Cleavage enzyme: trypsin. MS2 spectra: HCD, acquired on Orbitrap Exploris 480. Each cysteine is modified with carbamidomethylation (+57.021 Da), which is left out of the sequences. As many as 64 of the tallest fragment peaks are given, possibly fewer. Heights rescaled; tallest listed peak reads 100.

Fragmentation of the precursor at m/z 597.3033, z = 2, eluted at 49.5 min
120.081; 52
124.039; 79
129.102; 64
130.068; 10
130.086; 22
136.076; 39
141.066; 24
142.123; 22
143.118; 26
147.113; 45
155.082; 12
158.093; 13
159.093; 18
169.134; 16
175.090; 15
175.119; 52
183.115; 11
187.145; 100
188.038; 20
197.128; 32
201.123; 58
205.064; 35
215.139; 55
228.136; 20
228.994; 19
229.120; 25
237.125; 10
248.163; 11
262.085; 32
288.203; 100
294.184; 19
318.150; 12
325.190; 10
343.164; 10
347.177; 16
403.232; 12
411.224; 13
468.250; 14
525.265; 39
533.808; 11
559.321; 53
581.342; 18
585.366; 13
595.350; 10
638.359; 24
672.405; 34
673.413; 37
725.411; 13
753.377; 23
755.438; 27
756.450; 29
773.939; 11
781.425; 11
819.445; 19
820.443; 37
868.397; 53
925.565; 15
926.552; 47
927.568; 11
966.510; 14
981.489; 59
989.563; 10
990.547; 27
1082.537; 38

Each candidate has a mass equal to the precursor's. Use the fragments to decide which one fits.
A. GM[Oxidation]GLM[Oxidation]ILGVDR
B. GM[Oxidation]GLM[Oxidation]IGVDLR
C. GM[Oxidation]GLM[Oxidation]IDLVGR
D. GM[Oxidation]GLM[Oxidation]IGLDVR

GM[Oxidation]GLM[Oxidation]IGVDLR, choice B. Ion types: b and y; matched: 7 for A, 9 for B, 7 for C and 7 for D.

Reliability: firm
Matched peaks:
288.20: y2
559.32: y5
175.12: y1
205.06: b2
672.41: y6
262.09: b3
755.44: y7-64
141.07: b2-64
819.45: y7
158.09: y1-17
403.23: y3
989.56: y9